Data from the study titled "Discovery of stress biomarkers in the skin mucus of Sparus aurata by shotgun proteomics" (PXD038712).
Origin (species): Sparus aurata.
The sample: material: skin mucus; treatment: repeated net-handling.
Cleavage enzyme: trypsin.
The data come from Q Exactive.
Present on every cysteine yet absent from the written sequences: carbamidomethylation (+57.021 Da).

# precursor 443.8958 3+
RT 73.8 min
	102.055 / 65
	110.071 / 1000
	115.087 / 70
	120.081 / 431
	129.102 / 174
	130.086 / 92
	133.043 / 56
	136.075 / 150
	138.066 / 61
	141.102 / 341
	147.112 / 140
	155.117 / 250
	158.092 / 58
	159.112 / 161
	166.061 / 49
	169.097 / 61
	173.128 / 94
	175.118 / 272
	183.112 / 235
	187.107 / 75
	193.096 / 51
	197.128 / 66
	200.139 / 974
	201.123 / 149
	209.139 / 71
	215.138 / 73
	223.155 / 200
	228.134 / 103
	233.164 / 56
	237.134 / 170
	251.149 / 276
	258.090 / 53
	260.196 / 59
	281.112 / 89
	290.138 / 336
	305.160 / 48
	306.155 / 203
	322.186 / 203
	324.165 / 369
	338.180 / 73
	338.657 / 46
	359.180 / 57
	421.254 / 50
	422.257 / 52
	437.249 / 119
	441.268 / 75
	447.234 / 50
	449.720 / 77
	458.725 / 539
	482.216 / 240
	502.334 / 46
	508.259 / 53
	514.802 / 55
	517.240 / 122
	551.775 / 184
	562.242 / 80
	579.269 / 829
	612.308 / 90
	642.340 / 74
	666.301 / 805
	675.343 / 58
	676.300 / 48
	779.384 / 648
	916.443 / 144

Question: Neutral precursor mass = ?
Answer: The m/z less the proton mass (1.00728), all multiplied by 3, is 1328.666 Da.

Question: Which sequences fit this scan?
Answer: NISVHLSPCFR, probability 0.99

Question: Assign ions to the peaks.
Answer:
110.071	Imm-H
120.081	Imm-F
133.043	Imm-C(cam)
158.092	y1-NH3
159.112	internal SV-CO
169.097	internal SV-H2O
173.128	internal IS-CO
175.118	y1
183.112	internal IS-H2O
187.107	internal SV
200.139	a2
201.123	internal IS
209.139	internal VH-CO
223.155	internal HL-CO
228.134	b2
237.134	internal VH
251.149	internal HL
258.090	internal PC
290.138	y4²⁺
305.160	y2-NH3
306.155	internal SVH-H2O
322.186	y2
324.165	internal SVH
338.180	internal HLS
437.249	internal ISVH
449.720	y7-H2O²⁺
458.725	y7²⁺
482.216	y3
508.259	y8²⁺
551.775	y9²⁺
562.242	y4-NH3
579.269	y4
666.301	y5
779.384	y6
916.443	y7